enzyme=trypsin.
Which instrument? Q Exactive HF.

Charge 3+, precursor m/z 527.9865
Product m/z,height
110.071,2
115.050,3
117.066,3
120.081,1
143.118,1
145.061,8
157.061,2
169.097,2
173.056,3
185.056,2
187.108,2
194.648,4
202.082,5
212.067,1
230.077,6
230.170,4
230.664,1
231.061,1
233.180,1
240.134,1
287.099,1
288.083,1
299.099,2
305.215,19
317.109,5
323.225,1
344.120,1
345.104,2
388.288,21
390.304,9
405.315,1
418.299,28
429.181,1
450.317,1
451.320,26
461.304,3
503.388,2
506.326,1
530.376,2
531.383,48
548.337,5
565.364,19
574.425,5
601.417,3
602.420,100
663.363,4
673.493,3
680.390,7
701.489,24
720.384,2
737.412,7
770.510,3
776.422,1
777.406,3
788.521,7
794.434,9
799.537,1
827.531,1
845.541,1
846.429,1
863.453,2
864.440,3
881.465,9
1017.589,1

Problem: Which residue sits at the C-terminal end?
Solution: That is lysine (K).

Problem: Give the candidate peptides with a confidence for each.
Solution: (tmtpro)-ILAVSGGDNK(tmtpro) - 0.99

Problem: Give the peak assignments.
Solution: 602.420 (b3), 531.383 (b2), 418.299 (b1), 451.320 (y1), 701.489 (b4), 565.364 (y2), 305.215 (intact tag), 881.465 (y6), 794.434 (y5), 390.304 (a1), 145.061 (SG internal), 680.390 (y3), 788.521 (b5), 737.412 (y4), 230.077 (DN internal), 317.109 (SGGD internal), 548.337 (y2-NH3), 202.082 (SGG internal), 574.425 (a3), 663.363 (y3-NH3), 673.493 (a4), 770.510 (b5-H2O), 173.056 (GD internal), 115.050 (GG internal), 117.066 (SG-CO internal), 777.406 (y5-NH3), 864.440 (y6-NH3), 720.384 (y4-NH3), 169.097 (VS-H2O internal), 187.108 (VS internal), 503.388 (a2), 863.453 (y6-H2O), 845.541 (b6), 287.099 (GDN internal), 344.120 (GGDN internal), 1017.589 (b8), 827.531 (b6-H2O), 776.422 (y5-H2O)

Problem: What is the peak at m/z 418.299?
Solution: m/z 418.299 represents b1, namely the first residue (I), charge 1+.

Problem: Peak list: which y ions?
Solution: y1, y2, y3, y4, y5 and y6.

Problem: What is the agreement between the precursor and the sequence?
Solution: We calculate m/z 527.9867, so the error is -0.4 ppm.